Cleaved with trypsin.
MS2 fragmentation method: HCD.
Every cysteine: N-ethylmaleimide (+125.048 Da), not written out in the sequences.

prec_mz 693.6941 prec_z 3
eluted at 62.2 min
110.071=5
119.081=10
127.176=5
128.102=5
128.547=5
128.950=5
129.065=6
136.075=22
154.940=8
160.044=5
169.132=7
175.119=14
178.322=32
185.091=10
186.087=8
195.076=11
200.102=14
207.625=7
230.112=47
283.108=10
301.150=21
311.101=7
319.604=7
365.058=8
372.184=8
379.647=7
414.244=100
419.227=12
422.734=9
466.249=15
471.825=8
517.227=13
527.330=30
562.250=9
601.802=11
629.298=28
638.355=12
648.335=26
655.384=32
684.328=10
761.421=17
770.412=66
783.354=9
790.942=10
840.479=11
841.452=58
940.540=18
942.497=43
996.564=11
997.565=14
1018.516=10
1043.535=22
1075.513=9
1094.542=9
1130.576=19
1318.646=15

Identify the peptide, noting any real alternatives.
1) TQAAYLLTSSTTADQLPAAR	99%

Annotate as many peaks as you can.
136.08: imm(Y), 175.12: y1, 200.10: internal QA, 207.63: y4²⁺, 230.11: b2, 301.15: b3, 372.18: b4, 414.24: y4, 419.23: internal AAYL, 527.33: y5, 638.36: y6-NH3, 648.34: b6, 655.38: y6, 761.42: b7, 770.41: y7, 841.45: y8, 942.50: y9, 1018.52: b10-H2O, 1043.54: y10, 1130.58: y11, 1318.65: y13